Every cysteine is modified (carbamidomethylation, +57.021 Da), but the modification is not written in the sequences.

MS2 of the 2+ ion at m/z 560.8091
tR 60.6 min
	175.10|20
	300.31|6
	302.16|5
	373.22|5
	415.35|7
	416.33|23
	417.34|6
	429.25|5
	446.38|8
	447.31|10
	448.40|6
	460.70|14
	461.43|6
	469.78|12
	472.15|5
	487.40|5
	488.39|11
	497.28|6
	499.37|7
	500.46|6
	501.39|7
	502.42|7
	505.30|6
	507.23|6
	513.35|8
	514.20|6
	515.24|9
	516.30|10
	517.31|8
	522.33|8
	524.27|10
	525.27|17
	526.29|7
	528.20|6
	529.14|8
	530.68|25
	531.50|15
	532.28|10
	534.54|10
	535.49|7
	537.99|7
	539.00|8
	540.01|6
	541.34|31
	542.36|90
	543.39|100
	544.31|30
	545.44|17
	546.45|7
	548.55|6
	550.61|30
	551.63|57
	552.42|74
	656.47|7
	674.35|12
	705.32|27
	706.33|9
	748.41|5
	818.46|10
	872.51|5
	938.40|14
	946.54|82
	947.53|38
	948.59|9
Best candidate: [Formyl]-VYREELKR (0.80)
Annotated peaks: 946.54 b7; 551.63 p-H2O 2+; 947.53 b7 isotope; 705.32 b5; 416.33 y3; 175.10 y1; 674.35 y5; 488.39 y7-H2O 2+; 447.31 b3; 818.46 b6; 706.33 b5 isotope; 656.47 y5-H2O; 417.34 y3 isotope; 497.28 y7 2+; 429.25 b3-H2O

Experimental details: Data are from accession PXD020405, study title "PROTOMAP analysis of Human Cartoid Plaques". The sample analysed here came from Homo sapiens. The protease used was trypsin. Fragmented using CID. MS2 resolution: low (0.5 m/z tolerance).